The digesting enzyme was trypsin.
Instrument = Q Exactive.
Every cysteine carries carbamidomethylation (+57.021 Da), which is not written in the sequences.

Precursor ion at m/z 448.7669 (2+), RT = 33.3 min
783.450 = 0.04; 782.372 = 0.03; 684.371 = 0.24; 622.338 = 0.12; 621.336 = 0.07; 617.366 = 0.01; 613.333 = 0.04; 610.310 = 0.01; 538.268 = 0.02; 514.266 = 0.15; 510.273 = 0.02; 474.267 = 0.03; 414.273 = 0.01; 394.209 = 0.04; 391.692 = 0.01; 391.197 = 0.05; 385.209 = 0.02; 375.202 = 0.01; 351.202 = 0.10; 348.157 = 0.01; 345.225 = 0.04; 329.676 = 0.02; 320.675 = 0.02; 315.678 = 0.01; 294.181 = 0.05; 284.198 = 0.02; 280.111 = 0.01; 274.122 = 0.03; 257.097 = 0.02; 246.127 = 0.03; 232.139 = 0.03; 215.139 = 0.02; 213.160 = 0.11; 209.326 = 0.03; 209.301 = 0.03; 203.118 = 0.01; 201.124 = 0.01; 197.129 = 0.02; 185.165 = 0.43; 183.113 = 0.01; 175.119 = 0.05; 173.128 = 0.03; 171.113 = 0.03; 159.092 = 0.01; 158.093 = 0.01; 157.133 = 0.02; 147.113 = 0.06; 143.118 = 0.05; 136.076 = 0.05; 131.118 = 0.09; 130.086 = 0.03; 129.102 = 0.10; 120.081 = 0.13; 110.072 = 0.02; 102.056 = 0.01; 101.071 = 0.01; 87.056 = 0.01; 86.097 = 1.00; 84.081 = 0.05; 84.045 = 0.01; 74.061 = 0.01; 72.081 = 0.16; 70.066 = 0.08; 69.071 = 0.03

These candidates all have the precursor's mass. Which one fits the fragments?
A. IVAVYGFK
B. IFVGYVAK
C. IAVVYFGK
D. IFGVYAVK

Candidate A, IVAVYGFK. How many b and y ions match? 8 for A, 2 for B, 6 for C and 2 for D.

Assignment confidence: 99%
What each peak is: 72.081 = V immonium | 84.081 = K-NH3 immonium | 86.097 = L/I immonium | 120.081 = F immonium | 129.102 = y1-H2O | 130.086 = y1-NH3 | 136.076 = Y immonium | 143.118 = internal VA-CO | 147.113 = y1 | 171.113 = internal VA | 185.165 = a2 | 213.160 = b2 | 284.198 = b3 | 294.181 = y2 | 351.202 = y3 | 391.197 = internal AVYG | 514.266 = y4 | 613.333 = y5 | 684.371 = y6